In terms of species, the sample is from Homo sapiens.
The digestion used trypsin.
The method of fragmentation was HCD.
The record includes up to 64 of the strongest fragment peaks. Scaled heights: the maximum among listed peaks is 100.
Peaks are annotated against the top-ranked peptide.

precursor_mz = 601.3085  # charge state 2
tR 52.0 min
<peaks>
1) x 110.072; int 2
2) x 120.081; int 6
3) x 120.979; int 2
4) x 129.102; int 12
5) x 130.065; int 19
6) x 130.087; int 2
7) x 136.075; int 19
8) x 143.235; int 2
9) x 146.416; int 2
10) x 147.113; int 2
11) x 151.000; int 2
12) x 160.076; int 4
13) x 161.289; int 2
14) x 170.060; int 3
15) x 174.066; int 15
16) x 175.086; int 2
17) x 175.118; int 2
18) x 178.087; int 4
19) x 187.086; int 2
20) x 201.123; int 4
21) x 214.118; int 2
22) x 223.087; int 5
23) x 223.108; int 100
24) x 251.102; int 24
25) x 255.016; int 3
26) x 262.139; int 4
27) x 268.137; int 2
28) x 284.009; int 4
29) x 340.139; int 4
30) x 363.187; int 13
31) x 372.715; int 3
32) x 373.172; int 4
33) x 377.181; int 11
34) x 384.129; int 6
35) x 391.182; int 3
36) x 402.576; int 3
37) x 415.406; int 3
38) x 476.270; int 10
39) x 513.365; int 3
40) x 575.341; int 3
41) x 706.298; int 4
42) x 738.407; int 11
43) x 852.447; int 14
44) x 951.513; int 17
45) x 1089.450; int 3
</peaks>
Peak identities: {"y1 +K": 147.113, "y3 +SE": 363.187, "y4 +L": 476.270, "y5 +V": 575.341, "y6 +Y": 738.407, "y7 +N": 852.447, "y8 +V": 951.513, "b2 +SY": 251.102, "y1-H2O": 129.102, "y1-NH3": 130.087, "a2": 223.108, "int. LS": 201.123, "int. VN": 214.118, "int. YVN": 377.181, "imm(Y)": 136.075}
Putative IDs:
* SYVNYVLSEK: confident
Chemical formula: C55H84N12O18; Intensity explained: 67%; Bonds covered: 7 of 9; Protein's organism: Homo sapiens; Order not fixed by the main ion series: S1-Y2, S8-E9